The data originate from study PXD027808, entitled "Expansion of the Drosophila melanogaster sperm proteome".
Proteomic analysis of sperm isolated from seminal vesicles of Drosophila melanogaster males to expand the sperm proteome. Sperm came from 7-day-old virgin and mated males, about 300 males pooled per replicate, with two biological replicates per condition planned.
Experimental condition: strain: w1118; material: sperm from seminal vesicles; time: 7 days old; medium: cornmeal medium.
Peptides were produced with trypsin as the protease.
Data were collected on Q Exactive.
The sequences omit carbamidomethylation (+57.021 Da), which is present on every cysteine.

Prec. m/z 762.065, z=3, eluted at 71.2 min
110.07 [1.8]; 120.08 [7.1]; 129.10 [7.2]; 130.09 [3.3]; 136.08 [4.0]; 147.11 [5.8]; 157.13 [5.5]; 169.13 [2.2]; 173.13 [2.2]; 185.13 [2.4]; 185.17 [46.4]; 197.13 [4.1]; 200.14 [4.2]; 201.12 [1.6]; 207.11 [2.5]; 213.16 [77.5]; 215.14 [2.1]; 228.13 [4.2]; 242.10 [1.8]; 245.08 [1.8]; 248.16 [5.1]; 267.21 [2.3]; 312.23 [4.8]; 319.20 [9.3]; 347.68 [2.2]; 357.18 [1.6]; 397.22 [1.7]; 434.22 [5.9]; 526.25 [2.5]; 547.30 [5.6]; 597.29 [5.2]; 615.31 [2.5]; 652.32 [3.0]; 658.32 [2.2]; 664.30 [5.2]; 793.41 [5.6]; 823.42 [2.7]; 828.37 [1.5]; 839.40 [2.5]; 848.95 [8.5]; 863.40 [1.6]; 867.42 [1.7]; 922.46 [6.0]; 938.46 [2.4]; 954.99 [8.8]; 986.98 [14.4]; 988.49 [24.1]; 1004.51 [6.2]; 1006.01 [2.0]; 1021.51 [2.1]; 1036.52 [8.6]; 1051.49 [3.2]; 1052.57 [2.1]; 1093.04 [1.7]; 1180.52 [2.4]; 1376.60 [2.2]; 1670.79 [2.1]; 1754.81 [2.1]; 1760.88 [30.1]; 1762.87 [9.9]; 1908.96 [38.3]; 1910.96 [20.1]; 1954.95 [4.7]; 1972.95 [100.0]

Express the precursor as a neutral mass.
2283.173 Da, calculated as (m/z − 1.00728) × 3.

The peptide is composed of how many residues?
20 residues.

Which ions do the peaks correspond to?
129.10	y1-H2O
130.09	y1-NH3
147.11	y1
169.13	internal VP-CO
185.17	a2
197.13	internal VP
213.16	b2
248.16	y2
312.23	b3
319.20	y3
434.22	y4
526.25	y9 2+
547.30	y5
658.32	y17 3+
823.42	y14 2+
922.46	y8
938.46	y16 2+
954.99	y17-CH4SO 2+
986.98	y17 2+
1036.52	y18 2+
1051.49	y9
1093.04	y19 2+
1180.52	y10
1760.88	y15
1908.96	y17-CH4SO
1954.95	y17-H2O
1972.95	y17

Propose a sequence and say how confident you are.
VLVPDDRIPVEEM(+15.99)EVLDATK 98%